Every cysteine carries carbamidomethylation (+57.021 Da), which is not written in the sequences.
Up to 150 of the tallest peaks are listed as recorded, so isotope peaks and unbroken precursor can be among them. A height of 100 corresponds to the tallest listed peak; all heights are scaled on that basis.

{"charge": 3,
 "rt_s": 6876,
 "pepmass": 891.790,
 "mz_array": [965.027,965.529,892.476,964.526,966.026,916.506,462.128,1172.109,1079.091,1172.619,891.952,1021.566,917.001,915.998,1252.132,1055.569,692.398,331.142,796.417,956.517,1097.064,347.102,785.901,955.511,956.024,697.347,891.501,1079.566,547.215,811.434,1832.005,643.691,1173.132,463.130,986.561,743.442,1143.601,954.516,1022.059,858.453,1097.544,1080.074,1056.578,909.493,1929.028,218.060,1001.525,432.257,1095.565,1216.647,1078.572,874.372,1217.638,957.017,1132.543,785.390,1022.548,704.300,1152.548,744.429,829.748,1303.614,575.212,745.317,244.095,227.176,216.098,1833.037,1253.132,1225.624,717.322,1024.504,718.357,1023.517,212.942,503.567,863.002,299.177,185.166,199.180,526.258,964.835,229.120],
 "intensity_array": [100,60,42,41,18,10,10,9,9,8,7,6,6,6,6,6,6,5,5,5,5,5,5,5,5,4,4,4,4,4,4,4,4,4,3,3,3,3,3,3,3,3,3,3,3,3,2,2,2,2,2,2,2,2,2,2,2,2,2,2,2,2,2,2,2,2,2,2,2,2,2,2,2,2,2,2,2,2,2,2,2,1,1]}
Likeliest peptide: AVCGEDLPPLTYEQ(deam)LKDLNLLDR, moderate; else AVCGEDLPPLTYEQLKDLN(deam)LLDR, very weak
Measured neutral mass: 2672.348 Da
Assignments, assuming the first:
- y6, 743.442
- y7, 858.453
- y8, 986.561
- y13(2+), 811.434
- y15, 1832.005
- y15(2+), 916.506
- y16, 1929.028
- y16(2+), 965.027
- y17(2+), 1021.566
- y18(2+), 1079.091
- y19(2+), 1143.601
- y20(2+), 1172.109
- y21(2+), 1252.132
- b3, 331.142
- b7, 745.317
- y16-H2O(2+), 956.024
- a7, 717.322
- internal LL-CO, 199.180
- internal CG, 218.060
- internal LL, 227.176
- internal DL, 229.120
- internal CGE, 347.102
- internal CGED, 462.128
- internal CGED M+1, 463.130
- y15(2+) M+1, 917.001
- y16(2+) M+1, 965.529
- y16(2+) M+2, 966.026
- y17(2+) M+1, 1022.059
- y20(2+) M+1, 1172.619

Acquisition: Taxonomy: Cricetulus griseus. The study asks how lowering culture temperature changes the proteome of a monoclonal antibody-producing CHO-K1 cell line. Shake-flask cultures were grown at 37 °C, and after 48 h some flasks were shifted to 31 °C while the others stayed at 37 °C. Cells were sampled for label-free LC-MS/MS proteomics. Conditions of this sample: strain: CHO-K1 (monoclonal antibody producing); material: cells; medium: SFM-II; treatment: 37 °C (no shift). The sample was digested using trypsin. Precursors were fragmented using HCD; instrument: Orbitrap Eclipse.